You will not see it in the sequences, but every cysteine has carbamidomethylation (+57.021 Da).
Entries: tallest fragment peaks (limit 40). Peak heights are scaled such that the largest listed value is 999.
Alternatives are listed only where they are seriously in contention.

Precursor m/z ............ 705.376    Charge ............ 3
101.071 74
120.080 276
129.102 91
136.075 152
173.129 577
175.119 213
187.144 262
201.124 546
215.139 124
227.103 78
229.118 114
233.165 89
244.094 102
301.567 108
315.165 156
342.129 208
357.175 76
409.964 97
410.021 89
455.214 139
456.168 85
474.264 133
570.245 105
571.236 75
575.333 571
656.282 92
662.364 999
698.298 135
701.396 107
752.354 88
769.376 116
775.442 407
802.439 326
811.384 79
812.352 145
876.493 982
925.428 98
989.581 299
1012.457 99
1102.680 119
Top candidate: SLNPEDIDQLITISGMVIR (99%)
Mods: none; Molecular formula: C91H156N24O31S; Calculated mass: 2113.1089 Da; Intensity explained: 76%; Bond coverage: 11 of 18; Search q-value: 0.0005
Peak assignments:
- 662.36: y(6)
- 876.49: y(8)
- 173.13: a(2)
- 575.33: y(5)
- 201.12: b(2)
- 775.44: y(7)
- 989.58: y(9)
- 187.14: IT-CO internal
- 175.12: y(1)
- 342.13: PED internal
- 315.17: b(3)
- 455.21: PEDI internal
- 698.30: PEDIDQ internal
- 215.14: IT internal
- 769.38: b(7)
- 229.12: DI internal
- 244.09: DQ internal
- 1012.46: b(9)
- 656.28: b(6)
- 752.35: b(7)-NH3
- 456.17: NPED internal
- 227.10: PE internal
- 357.18: IDQ internal
- 101.07: imm(Q)

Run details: Sample organism: Dreissena rostriformis bugensis. Sample conditions: material: digestive gland. The digesting enzyme was trypsin. Acquisition instrument: Q Exactive HF-X.